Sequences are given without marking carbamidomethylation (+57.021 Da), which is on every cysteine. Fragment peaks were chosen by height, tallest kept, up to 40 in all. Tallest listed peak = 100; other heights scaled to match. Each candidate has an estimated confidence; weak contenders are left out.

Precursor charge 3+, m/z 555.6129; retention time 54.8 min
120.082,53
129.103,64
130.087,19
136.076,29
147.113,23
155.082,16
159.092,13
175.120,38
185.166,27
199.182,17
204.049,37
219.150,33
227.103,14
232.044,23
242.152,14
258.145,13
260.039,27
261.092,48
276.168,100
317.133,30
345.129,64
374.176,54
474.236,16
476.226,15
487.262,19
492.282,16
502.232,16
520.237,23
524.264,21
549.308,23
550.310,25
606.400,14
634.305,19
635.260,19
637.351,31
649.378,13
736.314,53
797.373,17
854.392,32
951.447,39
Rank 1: MEIIQVPGYTQEEK
Confidence: firm, 99%
Chemical formula: C73H117N17O25S | Explained intensity: 34% | Measured neutral mass: 1663.817 Da | Order not fixed by the main ion series: M1-E2, Q5-V6, T10-E13
Fragment assignments: 129.103 is y1-H2O+, 130.087 is y1-NH3+, 136.076 is immonium Y, 147.113 is y1+, 258.145 is y2-H2O+, 261.092 is b2+, 374.176 is b3+, 476.226 is y8++, 487.262 is b4+, 634.305 is y5+, 797.373 is y6+, 854.392 is y7+, 951.447 is y8+

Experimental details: This one is from Homo sapiens. Digestion of the proteins employed trypsin. Method used for fragmentation: HCD.